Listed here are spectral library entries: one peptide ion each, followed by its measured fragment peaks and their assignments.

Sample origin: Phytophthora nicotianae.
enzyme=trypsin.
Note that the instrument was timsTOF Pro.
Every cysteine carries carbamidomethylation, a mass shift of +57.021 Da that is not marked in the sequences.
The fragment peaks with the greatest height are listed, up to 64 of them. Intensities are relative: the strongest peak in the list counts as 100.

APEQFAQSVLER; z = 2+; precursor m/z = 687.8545
278.139  1%
319.139  1%
417.242  2% (y3)
426.200  2% (b4)
471.175  3%
504.261  2%
504.704  1%
537.719  2%
545.250  2%
556.292  4%
567.300  1%
573.277  4% (b5)
600.307  2%
603.352  6% (y5)
617.270  1%
618.251  3%
619.275  1%
622.286  1%
626.329  4%
627.330  7%
644.323  5%
665.818  2%
667.323  1%
678.334  6%
680.795  5%
689.744  1%
728.396  1%
731.407  11% (y6)
732.296  3%
739.403  1%
755.345  3% (b7-NH3)
772.376  2% (b7)
791.354  2%
802.450  7% (y7)
819.418  2%
848.469  2%
872.332  1%
894.473  1%
913.422  1%
919.529  1%
942.496  1%
949.520  10% (y8)
960.392  4%
979.392  1%
1001.466  2%
1043.445  2%
1059.466  8%
1077.570  3% (y9)
1087.583  1%
1092.434  12%
1107.491  2%
1109.480  3%
1117.553  1%
1148.568  2%
1150.538  2%
1174.500  2%
1176.487  2%
1206.617  8% (y10)
1233.633  1%
1285.618  3%
1303.668  29% (y11)
1314.547  3%
1356.685  13%
1374.705  100% (prec)
Certainty: very high

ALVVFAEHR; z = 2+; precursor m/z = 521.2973
284.200  5% (b3)
312.183  5% (y2)
383.268  2% (b4)
424.197  1% (y3-NH3)
429.239  3% (y7²⁺)
431.278  1%
441.228  4% (y3)
442.225  1%
485.254  2%
485.782  2% (y8²⁺)
495.236  2% (y4-NH3)
502.320  1%
512.261  25% (y4)
549.262  1%
584.301  1%
589.306  1%
641.321  2% (y5-H2O)
642.302  6% (y5-NH3)
659.328  94% (y5)
678.321  1%
683.374  1%
695.340  3%
698.366  2%
741.372  5% (y6-NH3)
758.399  100% (y6)
768.380  1%
770.463  2%
772.480  3%
797.441  1%
808.420  4%
840.441  4% (y7-NH3)
841.529  2%
857.467  55% (y7)
867.454  1%
895.460  3%
970.547  2% (y8)
1041.602  15%
1042.573  3%
1321.008  1%
1713.710  1%
Certainty: very high

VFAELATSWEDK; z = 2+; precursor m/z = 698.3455
219.154  4%
247.144  6% (b2)
282.146  4%
288.127  7%
318.182  16% (b3)
385.196  4%
391.182  9% (y3)
413.225  4%
433.251  4%
436.208  4%
447.225  19% (b4)
461.239  12% (internal FAEL)
487.247  4%
503.305  3%
510.212  5%
518.254  6%
532.300  20%
549.290  4%
557.263  4%
558.329  4%
560.313  8% (b5)
566.282  7%
574.528  4%
577.263  10% (y4)
584.285  4%
592.257  5%
613.354  4%
631.342  8% (b6)
640.310  4%
649.829  6%
664.297  32% (y5)
667.850  11%
673.283  4%
688.758  4%
690.339  9%
700.017  4%
721.364  5%
765.342  44% (y6)
792.417  6%
814.387  4%
818.369  4% (y7-H2O)
836.384  76% (y7)
892.464  9%
904.483  8%
919.450  5%
932.475  4%
935.395  4%
949.466  100% (y8)
972.382  4%
976.658  3%
988.526  8%
1007.484  7%
1021.520  3%
1057.612  5%
1078.509  42% (y9)
1079.552  15%
1088.558  6%
1097.498  3%
1149.549  94% (y10)
1296.612  26% (y11)
1321.591  4%
1354.634  10%
1395.636  89%
2096.817  5%
Certainty: very high

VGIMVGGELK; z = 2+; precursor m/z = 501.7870
260.216  1%
270.182  3% (b3)
281.099  3%
325.217  3%
336.665  1%
343.173  4%
357.178  4% (internal GGEL)
370.215  3%
374.177  2%
380.197  3%
387.206  2%
391.194  1%
401.226  2% (b4)
423.748  1% (y8²⁺)
428.253  2% (y4-H2O)
446.262  5% (y4)
470.276  2%
472.289  2%
474.209  6%
492.783  2% (prec-H2O²⁺)
499.287  1%
542.266  1%
577.338  1%
602.353  44% (y6)
618.329  2%
626.350  2%
629.393  3%
641.330  1%
661.291  2%
661.371  2%
663.901  1%
674.386  6%
679.296  4%
688.369  2%
696.359  1%
698.340  1%
700.359  1%
700.454  3%
708.328  1%
710.442  1%
715.393  2%
732.415  1%
733.395  100% (y7)
735.265  1%
735.406  5%
752.349  2%
757.417  3%
773.388  2%
778.360  2%
778.522  2%
788.467  1%
789.413  11%
789.988  2%
791.375  2%
815.467  3%
821.435  2%
831.444  2%
834.401  1%
846.480  12% (y8)
868.464  2%
902.487  3%
903.496  57% (y9)
930.569  2%
968.658  2%
Certainty: very high

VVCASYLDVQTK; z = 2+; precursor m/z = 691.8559
232.094  3%
301.096  2% (internal CAS-H2O)
303.205  2%
315.190  2%
319.107  6% (internal CAS)
331.144  2% (internal VCA)
339.201  4%
358.224  2%
359.178  10% (b3)
361.170  2%
376.219  4% (y3)
391.200  2%
403.219  3%
421.211  2%
428.201  2%
430.225  2%
489.290  2%
517.246  4% (b5)
550.272  2%
561.274  2%
575.775  2%
581.230  2%
590.315  16% (y5)
595.244  2%
601.852  2%
613.317  3%
613.489  2%
623.322  2%
629.312  2%
634.292  5%
641.286  2%
642.311  10% (y11²⁺)
649.310  2%
655.981  2%
662.321  2%
666.335  3%
682.313  2%
682.855  4% (prec-H2O²⁺)
700.389  2%
703.398  22% (y6)
704.412  6%
769.422  2%
777.376  2%
781.364  2%
789.376  3%
793.388  3% (b7)
807.384  5%
848.449  3% (y7-H2O)
864.420  3%
866.461  23% (y7)
908.424  3% (b8)
935.493  2% (y8-H2O)
951.507  5%
953.499  73% (y8)
954.888  2%
955.689  2%
1006.526  5% (y9-H2O)
1024.539  39% (y9)
1166.529  27% (y10-H2O)
1168.582  3%
1184.564  100% (y10)
1283.640  3% (y11)
1285.599  3%
1382.696  22% (prec)
Certainty: very high